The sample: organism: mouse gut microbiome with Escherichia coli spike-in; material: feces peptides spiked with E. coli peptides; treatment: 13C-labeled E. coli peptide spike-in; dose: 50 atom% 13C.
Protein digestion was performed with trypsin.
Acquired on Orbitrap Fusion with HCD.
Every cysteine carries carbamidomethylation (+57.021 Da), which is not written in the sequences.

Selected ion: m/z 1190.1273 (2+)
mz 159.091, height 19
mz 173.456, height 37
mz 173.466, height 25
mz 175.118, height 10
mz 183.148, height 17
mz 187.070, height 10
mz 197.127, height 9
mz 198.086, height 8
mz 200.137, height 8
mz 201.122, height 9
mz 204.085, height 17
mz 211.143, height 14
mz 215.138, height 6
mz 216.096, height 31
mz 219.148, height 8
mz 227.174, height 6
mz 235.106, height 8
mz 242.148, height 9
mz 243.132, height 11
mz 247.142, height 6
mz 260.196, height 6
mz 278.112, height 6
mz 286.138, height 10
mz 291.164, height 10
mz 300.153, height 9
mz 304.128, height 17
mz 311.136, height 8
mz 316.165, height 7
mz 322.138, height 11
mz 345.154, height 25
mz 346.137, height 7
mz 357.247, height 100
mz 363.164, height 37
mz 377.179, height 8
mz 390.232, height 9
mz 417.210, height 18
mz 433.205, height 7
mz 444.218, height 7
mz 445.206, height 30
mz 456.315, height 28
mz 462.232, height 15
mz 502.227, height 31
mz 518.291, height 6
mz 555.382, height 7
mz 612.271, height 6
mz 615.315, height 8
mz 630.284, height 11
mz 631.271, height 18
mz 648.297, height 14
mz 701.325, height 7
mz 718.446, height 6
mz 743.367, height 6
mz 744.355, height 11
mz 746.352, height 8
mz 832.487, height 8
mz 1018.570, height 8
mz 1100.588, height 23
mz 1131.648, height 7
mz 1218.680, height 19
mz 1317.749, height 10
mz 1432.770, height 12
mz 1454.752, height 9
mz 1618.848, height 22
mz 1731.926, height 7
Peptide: QSFVGEIWDVSLWNYVVPIK (confidence 0.99)
Mods: none
Chemical formula: C115H167N25O30
Explained intensity: 71%
Backbone bonds with an ion: 16 of 19
Observed mass: 2378.240 Da
Residues the ladder does not order: Q1-S2, G5-E6, I19-K20
Peak identities:
357.247	y3
363.164	b3
502.227	b5-NH3
216.096	b2
445.206	b4-NH3
456.315	y4
345.154	b3-H2O
1618.848	y13
159.091	immonium W
1218.680	y10
631.271	b6-NH3
183.148	int PI-CO
462.232	b4
648.297	b6
211.143	int PI
1432.770	y12
744.355	b7-NH3
630.284	b6-H2O
243.132	int EI
286.138	int VGE
187.070	int GE
1317.749	y11
197.127	int VP
201.122	int SL
300.153	int GEI
219.148	int FV-CO
235.106	int SF
832.487	y7
198.086	b2-H2O
1018.570	y8
377.179	int NYV
433.205	int FVGE
444.218	b4-H2O
555.382	y5
1731.926	y14
1131.648	y9
346.137	b3-NH3
718.446	y6
247.142	int FV
260.196	y2
278.112	int NY
743.367	b7-H2O
215.138	int EI-CO